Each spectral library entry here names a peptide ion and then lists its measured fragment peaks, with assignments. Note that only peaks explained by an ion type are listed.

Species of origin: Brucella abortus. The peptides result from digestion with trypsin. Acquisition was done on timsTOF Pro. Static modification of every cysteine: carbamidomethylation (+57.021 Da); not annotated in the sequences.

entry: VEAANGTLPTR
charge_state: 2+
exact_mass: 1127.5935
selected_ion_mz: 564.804
peaks:
  - [201.122, 0.075, "a2"]
  - [300.156, 0.114, "b3"]
  - [355.209, 0.070, "y3-18"]
  - [371.192, 0.073, "b4"]
  - [373.220, 0.305, "y3"]
  - [486.309, 0.140, "y4"]
  - [506.760, 0.044, "y10-17^2"]
  - [587.346, 0.221, "y5"]
  - [644.372, 0.884, "y6"]
  - [741.392, 0.047, "y7-17"]
  - [758.418, 0.917, "y7"]
  - [812.415, 0.055, "y8-17"]
  - [829.452, 0.486, "y8"]
  - [883.460, 0.057, "y9-17"]
  - [884.469, 0.059, "y9-17+i"]
  - [900.489, 1.000, "y9"]
  - [1011.521, 0.167, "y10-18"]
  - [1029.531, 0.231, "y10"]
  - [1030.537, 0.234, "y10+i"]
Estimated confidence: 0.99

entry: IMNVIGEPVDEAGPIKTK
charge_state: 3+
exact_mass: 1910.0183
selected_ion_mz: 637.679
peaks:
  - [245.131, 0.048, "b2"]
  - [300.155, 0.051, "internal IGE"]
  - [359.172, 0.248, "b3"]
  - [376.253, 0.153, "y3"]
  - [413.238, 0.057, "y8-18^2"]
  - [568.825, 0.065, "y11-18^2"]
  - [577.833, 0.334, "y11^2"]
  - [586.398, 0.093, "y5"]
  - [599.984, 0.080, "y17^3"]
  - [633.840, 0.109, "y12-17^2"]
  - [643.419, 0.087, "y6"]
  - [714.451, 0.089, "y7"]
  - [768.407, 0.054, "y15-17^2"]
  - [890.963, 0.055, "y17-17^2"]
  - [958.524, 0.107, "y9"]
  - [1154.649, 0.414, "y11"]
  - [1340.705, 0.885, "y13"]
  - [1453.794, 1.000, "y14"]
  - [1666.904, 0.808, "y16"]
  - [1797.937, 0.320, "y17"]
Estimated confidence: 0.99